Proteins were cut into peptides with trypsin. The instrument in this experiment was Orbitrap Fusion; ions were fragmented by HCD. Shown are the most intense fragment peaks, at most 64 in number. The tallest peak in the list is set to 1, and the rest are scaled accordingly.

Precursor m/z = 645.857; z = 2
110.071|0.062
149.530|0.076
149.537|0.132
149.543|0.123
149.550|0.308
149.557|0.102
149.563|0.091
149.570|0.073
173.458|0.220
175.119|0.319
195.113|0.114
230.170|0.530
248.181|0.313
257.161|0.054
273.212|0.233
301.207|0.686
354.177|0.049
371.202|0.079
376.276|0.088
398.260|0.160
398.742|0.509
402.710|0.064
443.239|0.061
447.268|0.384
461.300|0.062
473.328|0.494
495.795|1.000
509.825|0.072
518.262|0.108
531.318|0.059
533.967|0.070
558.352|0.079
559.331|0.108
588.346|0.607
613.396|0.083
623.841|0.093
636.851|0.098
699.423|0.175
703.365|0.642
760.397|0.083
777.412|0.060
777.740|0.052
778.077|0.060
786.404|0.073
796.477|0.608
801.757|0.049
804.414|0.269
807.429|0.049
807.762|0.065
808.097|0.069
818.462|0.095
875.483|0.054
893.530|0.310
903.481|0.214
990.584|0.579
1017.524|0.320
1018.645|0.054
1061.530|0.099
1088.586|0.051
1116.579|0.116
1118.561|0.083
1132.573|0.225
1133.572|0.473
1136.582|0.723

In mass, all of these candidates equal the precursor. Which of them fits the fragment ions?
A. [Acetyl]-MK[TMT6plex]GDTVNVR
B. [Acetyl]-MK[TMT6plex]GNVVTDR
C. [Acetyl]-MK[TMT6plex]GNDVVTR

The answer is A.

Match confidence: 99%
Identified fragments: 175.119 (y(1)), 760.397 (y(7)), 559.331 (y(8)++), 531.318 (b(2)), 703.365 (b(4)), 804.414 (b(5)), 402.710 (b(5)++), 903.481 (b(6)), 1017.524 (b(7)), 257.161 (y(2)-NH3), 371.202 (y(3)-NH3), 786.404 (b(5)-H2O), 443.239 (b(6)-H2O++), 875.483 (a(6)), 636.851 (prec-H2O++), 230.170 (tag ion)
Looks chimeric with: [TMT6plex]-APPPPEPK[TMT6plex], 2+, precursor 645.90. Ions: 376.276 (y(1)), 398.260 (b(2)), 473.328 (y(2)), 699.423 (y(4)), 796.477 (y(5)), 818.462 (b(6)), 893.530 (y(6)), 990.584 (y(7))